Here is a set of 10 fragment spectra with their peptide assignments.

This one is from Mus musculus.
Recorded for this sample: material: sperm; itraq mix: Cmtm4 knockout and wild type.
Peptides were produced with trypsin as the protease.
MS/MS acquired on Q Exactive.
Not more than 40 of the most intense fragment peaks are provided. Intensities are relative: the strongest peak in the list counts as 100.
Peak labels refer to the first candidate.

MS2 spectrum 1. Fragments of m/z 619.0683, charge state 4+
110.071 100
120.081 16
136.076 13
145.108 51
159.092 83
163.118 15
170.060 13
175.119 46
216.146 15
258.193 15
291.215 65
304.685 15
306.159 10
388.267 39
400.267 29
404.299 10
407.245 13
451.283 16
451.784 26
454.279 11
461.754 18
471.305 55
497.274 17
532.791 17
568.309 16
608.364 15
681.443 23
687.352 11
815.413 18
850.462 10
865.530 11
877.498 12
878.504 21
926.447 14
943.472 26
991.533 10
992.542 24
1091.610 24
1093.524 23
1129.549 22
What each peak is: 175.12: y1 | 687.35: y5 | 815.41: y6 | 943.47: y7 | 1129.55: y8 | 216.15: b1 | 400.27: b3 | 471.31: b4 | 608.36: b5 | 304.69: b5++ | 461.75: b7++ | 497.27: b8++ | 532.79: b9++ | 568.31: b10++ | 926.45: y7-NH3 | 110.07: immonium H | 159.09: immonium W | 145.11: cleaved tag
Proposed sequence: (itraq4)-AIAAHWQAAAAHWQQQQQQR at M+1
Probability correct: 99%
Matched intensity: 57%
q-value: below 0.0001
Species: Mus musculus
Neutral mass: 2472.244 Da (M+1 peak)

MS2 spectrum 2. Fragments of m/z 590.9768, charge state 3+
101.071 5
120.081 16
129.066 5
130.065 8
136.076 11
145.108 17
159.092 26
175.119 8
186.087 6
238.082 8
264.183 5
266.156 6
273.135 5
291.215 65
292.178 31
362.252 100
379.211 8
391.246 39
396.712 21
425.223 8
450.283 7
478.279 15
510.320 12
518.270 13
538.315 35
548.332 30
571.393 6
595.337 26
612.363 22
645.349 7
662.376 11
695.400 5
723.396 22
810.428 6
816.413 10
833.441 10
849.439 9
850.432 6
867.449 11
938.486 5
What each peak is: 291.22: y1 | 362.25: y2 | 548.33: y3 | 662.38: y4 | 833.44: y6 | 292.18: b1 | 391.25: b2 | 538.32: b3 | 595.34: b4 | 723.40: b5 | 810.43: b6 | 867.45: b7 | 938.49: b8 | 266.16: y3-NH3++ | 645.35: y4-NH3 | 816.41: y6-NH3 | 849.44: b7-H2O | 264.18: a1 | 510.32: a3 | 695.40: a5 | 129.07: internal-GA | 186.09: internal-GQ | 101.07: immonium Q | 120.08: immonium F | 159.09: immonium W | 145.11: cleaved tag
Proposed sequence: (itraq4)-FVFGQSGAGNNWAK(itraq4)
Probability correct: 99%
Precursor mass error: -0.4 ppm
Matched intensity: 78%
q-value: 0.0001
Neutral mass: 1769.909 Da

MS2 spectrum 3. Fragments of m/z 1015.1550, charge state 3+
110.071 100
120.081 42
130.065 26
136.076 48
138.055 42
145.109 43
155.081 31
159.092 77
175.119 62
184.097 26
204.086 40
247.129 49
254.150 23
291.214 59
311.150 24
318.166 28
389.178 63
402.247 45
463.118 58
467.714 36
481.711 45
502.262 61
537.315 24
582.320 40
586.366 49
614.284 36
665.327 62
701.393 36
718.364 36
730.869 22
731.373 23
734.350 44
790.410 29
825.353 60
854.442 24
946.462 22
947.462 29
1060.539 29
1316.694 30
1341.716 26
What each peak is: 175.12: y1 | 402.25: y3 | 586.37: y5 | 701.39: y6 | 947.46: y8 | 1060.54: y9 | 389.18: b2 | 502.26: b3 | 665.33: b4 | 825.35: b5 | 481.71: b6++ | 110.07: immonium H | 120.08: immonium F | 136.08: immonium Y | 145.11: cleaved tag
Proposed sequence: (itraq4)-EDIYC(cam)HLTSFIQNTDIMDDAIVQR at M+2
Probability correct: 85%
Matched intensity: 47%
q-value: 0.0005
Species: Mus musculus
Neutral mass: 3042.443 Da (M+2 peak)

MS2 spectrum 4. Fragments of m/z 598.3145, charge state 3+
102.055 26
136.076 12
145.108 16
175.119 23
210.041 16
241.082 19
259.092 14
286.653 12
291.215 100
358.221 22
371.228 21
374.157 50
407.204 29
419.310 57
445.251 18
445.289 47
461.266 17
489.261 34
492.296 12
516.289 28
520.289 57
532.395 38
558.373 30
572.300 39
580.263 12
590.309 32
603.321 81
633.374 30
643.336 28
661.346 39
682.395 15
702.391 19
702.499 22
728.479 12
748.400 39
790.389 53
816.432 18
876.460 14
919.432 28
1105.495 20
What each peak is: 175.12: y1 | 445.25: y4 | 516.29: y5 | 603.32: y6 | 702.39: y7 | 816.43: y8 | 407.20: b2 | 520.29: b3 | 633.37: b4 | 748.40: b5 | 876.46: b6 | 492.30: a3 | 145.11: cleaved tag
Proposed sequence: (itraq4)-N(deam)FILDQTNVSAAAQR
Probability correct: 98%
Precursor mass error: -1.1 ppm
Matched intensity: 32%
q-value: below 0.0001
Species: Mus musculus
Neutral mass: 1791.922 Da

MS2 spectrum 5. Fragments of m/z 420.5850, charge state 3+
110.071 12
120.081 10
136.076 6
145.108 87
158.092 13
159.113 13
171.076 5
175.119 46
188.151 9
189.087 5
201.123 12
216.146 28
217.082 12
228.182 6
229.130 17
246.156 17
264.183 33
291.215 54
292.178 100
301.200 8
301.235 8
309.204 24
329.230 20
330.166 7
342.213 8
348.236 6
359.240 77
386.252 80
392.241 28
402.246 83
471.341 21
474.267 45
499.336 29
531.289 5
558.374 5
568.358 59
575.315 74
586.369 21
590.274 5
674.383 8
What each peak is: 175.12: y1 | 246.16: y2 | 359.24: y3 | 474.27: y4 | 575.32: y5 | 674.38: y6 | 216.15: b1 | 329.23: b2 | 386.25: b3 | 499.34: b4 | 586.37: b5 | 158.09: y1-NH3 | 229.13: y2-NH3 | 342.21: y3-NH3 | 568.36: b5-H2O | 188.15: a1 | 301.24: a2 | 471.34: a4 | 558.37: a5 | 189.09: internal-TD-CO | 201.12: internal-LS | 217.08: internal-TD | 330.17: internal-TDL | 145.11: cleaved tag
Proposed sequence: (itraq4)-AIGLSVTDLAR
Probability correct: 99%
Precursor mass error: -2.8 ppm
Matched intensity: 64%
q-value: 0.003
Species: Mus musculus
Neutral mass: 1258.733 Da

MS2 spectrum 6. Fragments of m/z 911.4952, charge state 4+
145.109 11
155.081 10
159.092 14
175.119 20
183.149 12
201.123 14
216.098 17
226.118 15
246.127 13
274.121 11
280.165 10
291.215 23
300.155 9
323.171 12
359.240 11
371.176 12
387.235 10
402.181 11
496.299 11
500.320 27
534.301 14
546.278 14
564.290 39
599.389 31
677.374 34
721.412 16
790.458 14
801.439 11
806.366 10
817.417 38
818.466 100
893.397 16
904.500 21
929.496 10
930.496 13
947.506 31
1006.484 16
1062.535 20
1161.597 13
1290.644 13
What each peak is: 291.22: y1 | 534.30: y3 | 817.42: y6 | 930.50: y7 | 564.29: b4 | 677.37: b5 | 790.46: b6 | 904.50: b7 | 546.28: b4-H2O | 216.10: internal-GAS | 323.17: internal-PPQ | 145.11: cleaved tag
Proposed sequence: (itraq4)-NFSAIINPPQAC(cam)ILAIGASEDK(itraq4)LIPADNEK(itraq4) at M+1
Probability correct: 90%
Matched intensity: 33%
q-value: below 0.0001
Species: Mus musculus
Neutral mass: 3641.952 Da (M+1 peak)

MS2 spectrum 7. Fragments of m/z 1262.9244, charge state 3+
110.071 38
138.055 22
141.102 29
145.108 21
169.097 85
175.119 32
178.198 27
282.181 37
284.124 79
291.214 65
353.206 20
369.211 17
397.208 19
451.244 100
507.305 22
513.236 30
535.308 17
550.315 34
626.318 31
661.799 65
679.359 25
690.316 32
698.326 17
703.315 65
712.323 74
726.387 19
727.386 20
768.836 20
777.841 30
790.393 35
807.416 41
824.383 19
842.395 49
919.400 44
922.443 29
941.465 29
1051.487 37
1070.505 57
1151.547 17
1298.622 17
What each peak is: 291.21: y1 | 451.24: y2 | 550.32: y3 | 679.36: y4 | 807.42: y5 | 922.44: y6 | 1051.49: y7 | 353.21: b2 | 513.24: b3 | 626.32: b4 | 842.40: b6 | 941.47: b7 | 1070.51: b8 | 661.80: b10++ | 712.32: b11++ | 777.84: b12++ | 919.40: b15++ | 790.39: y5-NH3 | 824.38: b6-H2O | 703.32: b11-H2O++ | 768.84: b12-H2O++ | 141.10: internal-PA-CO | 169.10: internal-PA | 282.18: internal-LPA | 284.12: internal-PAD | 397.21: internal-PADL | 110.07: immonium H | 145.11: cleaved tag
Proposed sequence: (itraq4)-AHC(cam)LSEVEHDTMPADLPAIAADFVEDQEVC(cam)K(itraq4) at M+1
Probability correct: 99%
Matched intensity: 82%
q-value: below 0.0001
Species: Mus musculus
Neutral mass: 3785.751 Da (M+1 peak)

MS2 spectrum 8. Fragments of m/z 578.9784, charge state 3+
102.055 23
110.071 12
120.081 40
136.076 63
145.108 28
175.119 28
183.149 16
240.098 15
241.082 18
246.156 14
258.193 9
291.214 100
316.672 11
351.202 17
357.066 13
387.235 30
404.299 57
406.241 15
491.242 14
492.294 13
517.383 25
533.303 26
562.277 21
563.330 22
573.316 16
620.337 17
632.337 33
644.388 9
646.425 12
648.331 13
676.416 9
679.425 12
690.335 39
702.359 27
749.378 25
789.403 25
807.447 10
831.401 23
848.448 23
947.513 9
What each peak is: 291.21: y1 | 404.30: y2 | 517.38: y3 | 646.43: y4 | 258.19: b1 | 387.24: b2 | 573.32: b3 | 702.36: b4 | 831.40: b5 | 102.06: immonium E | 145.11: cleaved tag
Proposed sequence: (itraq4)-LEWEEEQELLK(itraq4) at M+1
Probability correct: 99%
Matched intensity: 37%
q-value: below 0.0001
Species: Mus musculus
Neutral mass: 1733.913 Da (M+1 peak)

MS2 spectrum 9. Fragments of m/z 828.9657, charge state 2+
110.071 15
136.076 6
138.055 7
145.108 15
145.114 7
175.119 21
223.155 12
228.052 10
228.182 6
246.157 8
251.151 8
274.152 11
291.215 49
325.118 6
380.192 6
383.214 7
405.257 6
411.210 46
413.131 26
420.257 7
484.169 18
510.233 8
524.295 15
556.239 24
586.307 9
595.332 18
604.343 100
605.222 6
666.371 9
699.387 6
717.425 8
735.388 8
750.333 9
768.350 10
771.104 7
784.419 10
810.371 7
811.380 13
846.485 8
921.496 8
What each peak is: 291.22: y1 | 420.26: y2 | 604.34: y4 | 717.43: y5 | 274.15: b1 | 411.21: b2 | 524.30: b3 | 595.33: b4 | 666.37: b5 | 735.39: b6-H2O | 921.50: b8-H2O | 246.16: a1 | 383.21: a2 | 223.16: internal-HI-CO | 251.15: internal-HI | 110.07: immonium H | 145.11: cleaved tag
Proposed sequence: (itraq4)-EHIAASVSIPSEK(itraq4) at M+1
Probability correct: 99%
Matched intensity: 60%
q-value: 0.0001
Species: Mus musculus
Neutral mass: 1655.917 Da (M+1 peak)

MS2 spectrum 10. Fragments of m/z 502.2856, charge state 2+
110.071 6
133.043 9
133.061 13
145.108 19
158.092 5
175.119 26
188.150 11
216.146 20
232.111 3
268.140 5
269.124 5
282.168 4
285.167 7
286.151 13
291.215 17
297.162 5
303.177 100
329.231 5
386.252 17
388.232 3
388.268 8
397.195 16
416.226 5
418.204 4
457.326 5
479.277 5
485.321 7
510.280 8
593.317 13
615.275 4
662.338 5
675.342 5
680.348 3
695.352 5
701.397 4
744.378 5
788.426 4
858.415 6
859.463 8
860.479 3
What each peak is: 175.12: y1 | 303.18: y2 | 418.20: y3 | 675.34: y6 | 788.43: y7 | 216.15: b1 | 329.23: b2 | 386.25: b3 | 485.32: b4 | 701.40: b6 | 158.09: y1-NH3 | 285.17: y2-H2O | 286.15: y2-NH3 | 188.15: a1 | 457.33: a4 | 145.11: cleaved tag
Proposed sequence: (itraq4)-AIGVTN(deam)QR
Probability correct: 99%
Precursor mass error: -1.3 ppm
Matched intensity: 61%
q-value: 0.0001
Species: Mus musculus
Neutral mass: 1002.557 Da